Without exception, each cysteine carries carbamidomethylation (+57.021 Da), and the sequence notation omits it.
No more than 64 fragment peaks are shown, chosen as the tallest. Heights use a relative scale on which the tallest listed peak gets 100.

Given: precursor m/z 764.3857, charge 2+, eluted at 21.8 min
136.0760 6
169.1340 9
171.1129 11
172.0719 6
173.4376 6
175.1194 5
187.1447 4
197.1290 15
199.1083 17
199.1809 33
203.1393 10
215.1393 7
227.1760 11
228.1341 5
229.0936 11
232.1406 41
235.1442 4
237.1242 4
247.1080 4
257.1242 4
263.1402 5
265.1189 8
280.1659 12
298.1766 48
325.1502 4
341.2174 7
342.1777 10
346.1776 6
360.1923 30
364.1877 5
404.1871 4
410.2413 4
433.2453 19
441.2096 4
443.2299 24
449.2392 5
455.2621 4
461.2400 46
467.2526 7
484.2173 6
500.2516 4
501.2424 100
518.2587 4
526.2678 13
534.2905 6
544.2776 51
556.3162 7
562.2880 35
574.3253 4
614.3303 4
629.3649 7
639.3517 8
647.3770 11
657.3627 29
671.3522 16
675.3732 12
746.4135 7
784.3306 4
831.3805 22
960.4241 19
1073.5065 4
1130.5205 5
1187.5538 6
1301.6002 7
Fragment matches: 175.1194 (y1), 232.1406 (y2), 404.1871 (y4), 501.2424 (y5), 614.3303 (y6), 671.3522 (y7), 831.3805 (y8), 960.4241 (y9), 1073.5065 (y10), 1130.5205 (y11), 1187.5538 (y12), 1301.6002 (y13), 227.1760 (b2), 341.2174 (b3), 455.2621 (b5), 484.2173 (y5-NH3), 199.1809 (a2), 228.1341 (internal GGL), 229.0936 (internal NGG), 342.1777 (internal INGG)
Candidates, best first: {"IINGGLECGIPGDGR": "secure"}
Monoisotopic mass: 1526.7511 Da; Share of listed intensity explained: 37%; Measured neutral mass: 1526.757 Da; Peptide ends: one end was not made by the enzyme; Order not shown by the fragments: G12-D13

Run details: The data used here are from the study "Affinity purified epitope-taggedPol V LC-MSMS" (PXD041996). Species of origin: Arabidopsis thaliana. Experimental condition: strain: T87 cell line; material: cultured cells; genotype: stably expressing 3xFLAG-10xHis-NRPE1 and GFP; extract: anti-FLAG affinity purified Pol V complex; medium: JPL3 medium. Digested with trypsin. Measured on Q Exactive (HCD).